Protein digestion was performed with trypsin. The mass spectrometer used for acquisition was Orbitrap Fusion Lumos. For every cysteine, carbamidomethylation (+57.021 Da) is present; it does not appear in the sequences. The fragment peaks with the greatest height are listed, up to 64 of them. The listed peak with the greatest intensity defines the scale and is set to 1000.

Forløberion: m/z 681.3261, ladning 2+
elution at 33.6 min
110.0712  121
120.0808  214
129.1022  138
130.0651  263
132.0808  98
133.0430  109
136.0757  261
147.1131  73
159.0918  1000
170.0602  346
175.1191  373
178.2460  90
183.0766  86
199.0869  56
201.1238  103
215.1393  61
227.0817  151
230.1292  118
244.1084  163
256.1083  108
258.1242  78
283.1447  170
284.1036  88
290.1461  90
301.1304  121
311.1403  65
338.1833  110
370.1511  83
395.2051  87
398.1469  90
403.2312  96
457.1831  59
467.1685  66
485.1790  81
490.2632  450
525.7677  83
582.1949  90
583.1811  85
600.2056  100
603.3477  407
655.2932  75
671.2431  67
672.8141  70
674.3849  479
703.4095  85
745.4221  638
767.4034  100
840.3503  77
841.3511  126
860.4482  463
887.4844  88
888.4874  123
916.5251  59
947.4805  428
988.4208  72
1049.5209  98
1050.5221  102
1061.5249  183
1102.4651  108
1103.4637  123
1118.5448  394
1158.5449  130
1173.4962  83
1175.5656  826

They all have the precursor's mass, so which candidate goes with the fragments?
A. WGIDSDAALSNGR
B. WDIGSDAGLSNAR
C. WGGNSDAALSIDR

The answer is C, WGGNSDAALSIDR. Matches (b and y ions) = 4 for A, 2 for B and 14 for C.

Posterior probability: 0.99
Fragment annotation: y1 (175.12), y2 (290.15), y3 (403.23), y4 (490.26), y5 (603.35), y6 (674.38), y7 (745.42), y8 (860.45), y9 (947.48), y10 (1061.52), y11 (1118.54), y12 (1175.57), b2 (244.11), b3 (301.13), y12-NH3 (1158.54), b4-NH3 (398.15), b5-NH3 (485.18), b6-NH3 (600.21), b7-NH3 (671.24), p-NH3^2 (672.81), int. LS (201.12), W immonium (159.09)